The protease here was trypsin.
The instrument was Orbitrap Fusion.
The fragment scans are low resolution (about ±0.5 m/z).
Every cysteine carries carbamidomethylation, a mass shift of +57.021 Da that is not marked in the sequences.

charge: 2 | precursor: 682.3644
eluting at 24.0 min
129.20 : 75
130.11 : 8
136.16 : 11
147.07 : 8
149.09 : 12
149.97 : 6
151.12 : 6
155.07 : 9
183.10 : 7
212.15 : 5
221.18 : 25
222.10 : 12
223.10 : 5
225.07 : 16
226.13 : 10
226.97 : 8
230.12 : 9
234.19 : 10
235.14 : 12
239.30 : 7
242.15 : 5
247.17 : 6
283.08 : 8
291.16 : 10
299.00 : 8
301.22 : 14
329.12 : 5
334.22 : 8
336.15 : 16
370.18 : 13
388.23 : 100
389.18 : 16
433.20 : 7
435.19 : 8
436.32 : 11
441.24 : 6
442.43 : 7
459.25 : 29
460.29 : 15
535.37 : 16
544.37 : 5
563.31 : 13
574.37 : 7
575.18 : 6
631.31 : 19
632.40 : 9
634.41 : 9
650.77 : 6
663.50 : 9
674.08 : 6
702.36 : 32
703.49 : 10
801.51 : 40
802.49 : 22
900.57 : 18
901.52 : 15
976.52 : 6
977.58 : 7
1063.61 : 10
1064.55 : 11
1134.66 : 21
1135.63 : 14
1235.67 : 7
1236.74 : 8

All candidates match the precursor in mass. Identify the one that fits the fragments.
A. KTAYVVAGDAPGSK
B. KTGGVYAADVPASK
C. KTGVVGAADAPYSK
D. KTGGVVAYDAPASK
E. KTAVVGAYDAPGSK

Option: A; peptide: KTAYVVAGDAPGSK. b and y ions matched: 17 for A, 5 for B, 5 for C, 6 for D and 13 for E.

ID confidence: 0.99
Assignments: 129.20 [y1-18], 136.16 [Imm-Y], 147.07 [y1], 212.15 [b2-18], 230.12 [b2], 234.19 [y2], 283.08 [b3-18], 291.16 [y3], 301.22 [b3], 370.18 [y4-18], 388.23 [y4], 389.18 [y4 M+1], 436.32 [a4], 441.24 [y5-18], 459.25 [y5], 535.37 [a5], 563.31 [b5], 574.37 [y6], 631.31 [y7], 632.40 [y7 M+1], 634.41 [a6], 702.36 [y8], 703.49 [y8 M+1], 801.51 [y9], 802.49 [y9 M+1], 900.57 [y10], 976.52 [b10], 1063.61 [y11], 1134.66 [y12], 1135.63 [y12 M+1], 1235.67 [y13]